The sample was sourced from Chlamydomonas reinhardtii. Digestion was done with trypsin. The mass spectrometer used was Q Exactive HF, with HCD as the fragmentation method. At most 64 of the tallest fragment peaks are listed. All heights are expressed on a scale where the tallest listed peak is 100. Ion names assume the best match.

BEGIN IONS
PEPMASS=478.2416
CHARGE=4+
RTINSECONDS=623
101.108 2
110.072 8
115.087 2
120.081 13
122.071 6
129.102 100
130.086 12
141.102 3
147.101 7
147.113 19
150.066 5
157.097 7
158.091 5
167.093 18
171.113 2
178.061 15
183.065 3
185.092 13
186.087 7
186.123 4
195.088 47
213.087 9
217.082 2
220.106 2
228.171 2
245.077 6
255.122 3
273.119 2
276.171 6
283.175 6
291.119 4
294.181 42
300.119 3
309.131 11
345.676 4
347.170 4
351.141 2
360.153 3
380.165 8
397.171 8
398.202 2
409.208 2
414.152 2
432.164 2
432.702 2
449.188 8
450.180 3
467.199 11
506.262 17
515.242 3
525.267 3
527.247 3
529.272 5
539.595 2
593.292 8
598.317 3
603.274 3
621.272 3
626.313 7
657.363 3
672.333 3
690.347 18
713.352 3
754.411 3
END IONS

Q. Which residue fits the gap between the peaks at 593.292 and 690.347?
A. For a gap of 97.055, the match is proline (P), with residue mass 97.053.

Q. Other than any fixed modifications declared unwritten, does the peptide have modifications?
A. None to report.

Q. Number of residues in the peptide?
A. It has 18 residues.

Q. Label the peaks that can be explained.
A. [(101.108, "imm. K"), (110.072, "imm. H"), (120.081, "imm. F"), (129.102, "y1-H2O"), (130.086, "y1-NH3"), (147.113, "y1"), (157.097, "internal-SP-CO"), (158.091, "internal-NA-CO"), (167.093, "a2"), (185.092, "internal-SP"), (186.087, "internal-NA"), (186.123, "internal-GK"), (195.088, "b2"), (213.087, "internal-PD"), (217.082, "internal-DE-CO"), (228.171, "internal-VK"), (245.077, "internal-DE"), (273.119, "internal-NAS"), (276.171, "y2-H2O"), (283.175, "internal-PGK"), (291.119, "b3-H2O"), (294.181, "y2"), (300.119, "internal-SPD"), (309.131, "b3"), (345.676, "y6++"), (360.153, "internal-PDF"), (380.165, "b4"), (397.171, "internal-PSPD"), (398.202, "internal-PGKD"), (409.208, "y3"), (432.702, "b9++"), (449.188, "b5-H2O"), (467.199, "b5"), (506.262, "y4"), (527.247, "internal-PGKDE"), (539.595, "b16+++"), (593.292, "y5"), (621.272, "b7"), (626.313, "internal-PGKDEV"), (672.333, "y6-H2O"), (690.347, "y6")]

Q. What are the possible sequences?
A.
* GHNASPGKDEVKPSPDFK, firm

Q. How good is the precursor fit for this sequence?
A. Computed m/z 478.2405, giving +2.3 ppm error.

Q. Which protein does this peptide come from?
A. Cilia- and flagella-associated protein 77 (CFAP77, A8IB22), residues 73 to 90 (not unique: other genes encoding it, 1).

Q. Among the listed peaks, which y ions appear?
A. y1, y2, y3, y4, y5 and y6.

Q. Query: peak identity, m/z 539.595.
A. At m/z 539.595: b16+++, corresponding to the first 16 residues (GHNASPGKDEVKPSPD), charge 3+.